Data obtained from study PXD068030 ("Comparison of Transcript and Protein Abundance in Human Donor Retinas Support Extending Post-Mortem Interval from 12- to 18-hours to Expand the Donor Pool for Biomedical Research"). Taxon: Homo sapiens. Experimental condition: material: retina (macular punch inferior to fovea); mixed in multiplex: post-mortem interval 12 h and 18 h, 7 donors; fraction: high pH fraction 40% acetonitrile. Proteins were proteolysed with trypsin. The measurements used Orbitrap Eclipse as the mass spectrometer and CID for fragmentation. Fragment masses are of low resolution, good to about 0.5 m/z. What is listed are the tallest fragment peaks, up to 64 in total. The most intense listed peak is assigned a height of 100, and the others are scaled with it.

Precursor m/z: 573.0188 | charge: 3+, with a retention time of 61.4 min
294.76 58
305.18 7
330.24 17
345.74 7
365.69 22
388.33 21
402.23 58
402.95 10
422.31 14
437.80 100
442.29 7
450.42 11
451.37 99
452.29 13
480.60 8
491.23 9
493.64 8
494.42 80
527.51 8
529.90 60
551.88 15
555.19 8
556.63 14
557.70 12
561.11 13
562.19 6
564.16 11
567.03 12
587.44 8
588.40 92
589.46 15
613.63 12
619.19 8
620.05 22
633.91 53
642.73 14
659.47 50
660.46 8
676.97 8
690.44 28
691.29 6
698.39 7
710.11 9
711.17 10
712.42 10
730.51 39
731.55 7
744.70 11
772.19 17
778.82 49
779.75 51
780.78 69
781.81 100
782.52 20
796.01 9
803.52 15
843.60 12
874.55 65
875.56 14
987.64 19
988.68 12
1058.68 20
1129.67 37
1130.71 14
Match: [+304.2071]-WAQLAIAAHK[+304.2071], 99%
PTMs: a TMTpro tag on the N-terminus and a TMTpro tag on K10; Elemental formula: C68[13C]14H131N17[15N]4O18; Theoretical neutral mass: 1716.0332 Da; Intensity explained: 59%; Cleavages seen: 8 of 9; From protein: Unconventional myosin-VIIa (MYO7A, Q13402); Taxon: Homo sapiens; Measured neutral mass: 1716.035 Da; Residues whose order the peaks leave open: A2-Q3
Annotated peaks:
451.37 y_1
588.40 y_2
294.76 y_2^2
659.47 y_3
330.24 y_3^2
730.51 y_4
843.60 y_5
422.31 y_5^2
491.23 b_1
690.44 b_3
345.74 b_3^2
803.52 b_4
874.55 b_5
437.80 b_5^2
987.64 b_6
494.42 b_6^2
1058.68 b_7
529.90 b_7^2
1129.67 b_8
633.91 b_9^2
567.03 precursor-18^3
452.29 y_1+i
589.46 y_2+i
660.46 y_3+i
691.29 b_3+i
731.55 y_4+i
875.56 b_5+i
988.68 b_6+i
1130.71 b_8+i